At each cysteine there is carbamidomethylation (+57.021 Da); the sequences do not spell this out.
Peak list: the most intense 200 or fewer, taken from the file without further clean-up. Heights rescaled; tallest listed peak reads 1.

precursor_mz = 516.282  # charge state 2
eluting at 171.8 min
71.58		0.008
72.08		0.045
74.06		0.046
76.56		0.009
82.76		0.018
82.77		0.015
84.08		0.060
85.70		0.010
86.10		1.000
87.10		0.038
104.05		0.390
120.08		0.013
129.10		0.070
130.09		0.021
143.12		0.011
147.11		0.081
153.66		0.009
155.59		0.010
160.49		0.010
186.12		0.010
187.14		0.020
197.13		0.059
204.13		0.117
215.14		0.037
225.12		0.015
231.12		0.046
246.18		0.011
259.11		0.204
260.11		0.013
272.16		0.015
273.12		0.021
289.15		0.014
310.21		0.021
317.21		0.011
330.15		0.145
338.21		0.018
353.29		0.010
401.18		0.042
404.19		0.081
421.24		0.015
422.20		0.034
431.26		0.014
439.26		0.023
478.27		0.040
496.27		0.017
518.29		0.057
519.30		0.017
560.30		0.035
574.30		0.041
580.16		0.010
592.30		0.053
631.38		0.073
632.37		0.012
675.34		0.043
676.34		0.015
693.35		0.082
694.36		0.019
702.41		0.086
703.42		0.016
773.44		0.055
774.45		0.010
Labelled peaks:
y1 +K	147.11
y2 +V	246.18
y3 +A	317.21
y4 +N	431.26
y5 +S	518.29
y6 +L	631.38
y7 +A	702.41
y8 +A	773.44
b2 +[Formyl]-VM	259.11
b3 +A	330.15
b4 +A	401.18
y1-H2O	129.10
y1-NH3	130.09
a2	231.12
int SNA	273.12
Imm-V	72.08
Imm-K-NH3	84.08
Imm-L/I	86.10
Imm-M	104.05
Imm-L/I M+1	87.10
b2 M+1	260.11
y7 M+1	703.42
y8 M+1	774.45
Candidate peptides:
1. [Formyl]-VMAALSNAVK	90%
Modified residues: formylation on the N-terminus
Calculated mass: 1030.5481 Da
Explained intensity: 71%
Bond coverage: 8 of 9
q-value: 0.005
From protein: Hemoglobin alpha, subunit D (HBAD, A0A674HCY7)
Residues: 62-71
Precursor neutral mass: 1030.549 Da
Order taken from the database: V1-M2

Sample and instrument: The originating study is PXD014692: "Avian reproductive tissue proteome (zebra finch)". The sample analysed here came from Taeniopygia guttata. The study characterises the germline-restricted chromosome (GRC) of the zebra finch and tests whether GRC-linked gene paralogs are translated. Testes from seven males and ovaries from two females were analysed by gel-fractionated shotgun proteomics, searching for peptides specific to GRC-linked versus autosomal paralogs. Conditions of this sample: run type: fraction series; extract: RIPA buffer protein extract, SDS-PAGE in-gel tryptic digest. The enzyme used for digestion was trypsin. Instrument: Q Exactive, HCD.